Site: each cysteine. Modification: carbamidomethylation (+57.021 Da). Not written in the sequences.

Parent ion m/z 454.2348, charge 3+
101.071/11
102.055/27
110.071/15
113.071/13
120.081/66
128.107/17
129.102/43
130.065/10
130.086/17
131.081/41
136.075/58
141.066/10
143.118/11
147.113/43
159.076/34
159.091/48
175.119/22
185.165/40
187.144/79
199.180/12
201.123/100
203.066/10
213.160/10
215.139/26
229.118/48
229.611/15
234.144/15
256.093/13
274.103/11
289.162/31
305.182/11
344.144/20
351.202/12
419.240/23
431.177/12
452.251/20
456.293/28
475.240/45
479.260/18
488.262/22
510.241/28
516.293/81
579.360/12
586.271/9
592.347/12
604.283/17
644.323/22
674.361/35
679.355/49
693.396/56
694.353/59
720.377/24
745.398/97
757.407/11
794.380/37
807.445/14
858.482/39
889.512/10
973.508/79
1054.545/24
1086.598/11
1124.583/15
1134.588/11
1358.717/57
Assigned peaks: Imm-E = 102.055; a2 = 131.081; b2-H2O = 141.066; b2 = 159.076; Imm-W = 159.091; y1 = 175.119; y4-NH3²⁺ = 229.611; y3 = 289.162; y4 = 475.240; y5-H2O = 586.271; y5 = 604.283; b6 = 644.323; b7 = 757.407
Match: GTLKEDIEWGGR [fairly high, 95%]
Molecular formula: C59H93N17O20 | Calculated monoisotopic mass: 1359.6783 Da | Precursor error: +3.1 ppm | Intensity explained: 17% | Bonds covered: 6 of 11 | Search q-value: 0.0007
Probable co-eluting peptide: ASDIDIASVHGFK, charge 3, m/z 453.90; its peaks: y1 = 147.113; b3 = 274.103; y3 = 351.202; y4 = 488.262; y6 = 674.361; y7 = 745.398; y8 = 858.482; y9 = 973.508; y10 = 1086.598

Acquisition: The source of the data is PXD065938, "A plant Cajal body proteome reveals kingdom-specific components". The sample is from Nicotiana benthamiana. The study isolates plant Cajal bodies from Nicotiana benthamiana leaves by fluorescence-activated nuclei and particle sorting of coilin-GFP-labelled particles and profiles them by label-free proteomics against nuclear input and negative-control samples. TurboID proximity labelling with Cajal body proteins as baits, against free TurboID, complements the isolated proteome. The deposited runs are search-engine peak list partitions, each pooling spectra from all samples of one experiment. Experimental condition: material: leaf nuclear fractions and isolated Cajal bodies; extract: fluorescence-activated sorted nuclei and particles, crosslink reversed; method: label-free, Orbitrap Exploris 480, top20 HCD; pooled peak list. Protease for the digest: trypsin. Charge deconvolution was applied to those fragments whose charge was readable.